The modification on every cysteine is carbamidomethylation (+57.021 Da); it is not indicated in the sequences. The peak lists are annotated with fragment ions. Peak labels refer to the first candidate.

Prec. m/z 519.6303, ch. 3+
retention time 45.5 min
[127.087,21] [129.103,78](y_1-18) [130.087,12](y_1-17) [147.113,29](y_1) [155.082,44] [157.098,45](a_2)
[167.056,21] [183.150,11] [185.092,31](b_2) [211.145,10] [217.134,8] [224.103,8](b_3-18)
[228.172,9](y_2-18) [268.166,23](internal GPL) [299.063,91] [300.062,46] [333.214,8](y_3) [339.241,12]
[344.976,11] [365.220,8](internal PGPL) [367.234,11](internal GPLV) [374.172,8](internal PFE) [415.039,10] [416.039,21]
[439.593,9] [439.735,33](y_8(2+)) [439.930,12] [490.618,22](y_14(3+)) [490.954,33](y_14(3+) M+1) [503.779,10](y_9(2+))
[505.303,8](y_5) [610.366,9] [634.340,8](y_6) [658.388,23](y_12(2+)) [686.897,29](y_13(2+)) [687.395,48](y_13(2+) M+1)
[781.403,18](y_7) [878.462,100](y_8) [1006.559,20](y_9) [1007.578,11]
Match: SPGPLVKPFETASVK (confidence 0.99)
PTMs: none
Chemical formula: C72H117N17O21
Calculated mass: 1555.8610 Da
Precursor mass error: +5.2 ppm
Matched intensity: 64%
Bond coverage: 10 of 14
Source protein: Homeobox protein MSX-2 (MSX2, P35548)
Protein's organism: Homo sapiens
Precursor neutral mass: 1555.869 Da

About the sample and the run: The sample material stems from Homo sapiens. Ions fragmented via HCD.